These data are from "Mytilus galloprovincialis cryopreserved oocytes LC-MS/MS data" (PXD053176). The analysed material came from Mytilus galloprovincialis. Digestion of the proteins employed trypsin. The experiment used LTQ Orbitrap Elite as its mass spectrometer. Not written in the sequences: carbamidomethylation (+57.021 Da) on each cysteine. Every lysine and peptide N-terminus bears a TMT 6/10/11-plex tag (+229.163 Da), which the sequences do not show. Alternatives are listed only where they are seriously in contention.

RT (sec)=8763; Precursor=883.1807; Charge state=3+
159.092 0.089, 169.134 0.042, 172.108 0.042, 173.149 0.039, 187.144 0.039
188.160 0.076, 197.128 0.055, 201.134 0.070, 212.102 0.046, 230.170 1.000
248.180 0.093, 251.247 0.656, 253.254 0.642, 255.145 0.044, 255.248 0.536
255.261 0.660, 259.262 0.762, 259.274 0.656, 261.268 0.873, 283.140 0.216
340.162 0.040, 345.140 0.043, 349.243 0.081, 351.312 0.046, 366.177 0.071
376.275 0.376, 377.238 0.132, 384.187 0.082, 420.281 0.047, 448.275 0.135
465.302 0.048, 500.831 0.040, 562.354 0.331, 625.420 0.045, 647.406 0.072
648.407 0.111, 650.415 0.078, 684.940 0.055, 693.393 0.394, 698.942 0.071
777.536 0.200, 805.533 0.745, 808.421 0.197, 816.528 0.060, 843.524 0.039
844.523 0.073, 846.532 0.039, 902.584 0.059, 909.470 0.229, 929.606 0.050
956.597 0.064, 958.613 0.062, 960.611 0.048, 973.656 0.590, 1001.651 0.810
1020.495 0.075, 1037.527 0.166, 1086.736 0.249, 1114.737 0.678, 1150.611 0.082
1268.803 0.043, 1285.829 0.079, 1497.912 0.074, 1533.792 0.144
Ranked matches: {"FAKPVLPGQTLQTDMWK": 0.99}
Modified residues: only the fixed ones; Precursor error: +1.0 ppm; Matched intensity: 54%; Backbone bonds with an ion: 15 of 16; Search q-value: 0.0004; Source protein: Peroxisomal multifunctional enzyme type 2 (MGAL_10B024221, A0A8B6HP91); Species: Mytilus galloprovincialis; Neutral mass: 2646.520 Da; Order not shown by the fragments: P7-G8
Peak annotations: 376.275 y1; 562.354 y2; 693.393 y3; 808.421 y4; 909.470 y5; 1037.527 y6; 1150.611 y7; 1533.792 y11; 377.238 b1; 448.275 b2; 805.533 b3; 902.584 b4; 1001.651 b5; 1114.737 b6; 1268.803 b8; 698.942 b9++; 1497.912 b10; 1020.495 y6-NH3; 349.243 a1; 420.281 a2; 777.536 a3; 973.656 a5; 1086.736 a6; 283.140 internal PGQ; 345.140 internal QTD; 384.187 internal PGQT; 625.420 internal AKPV; 159.092 imm W; 230.170 intact tag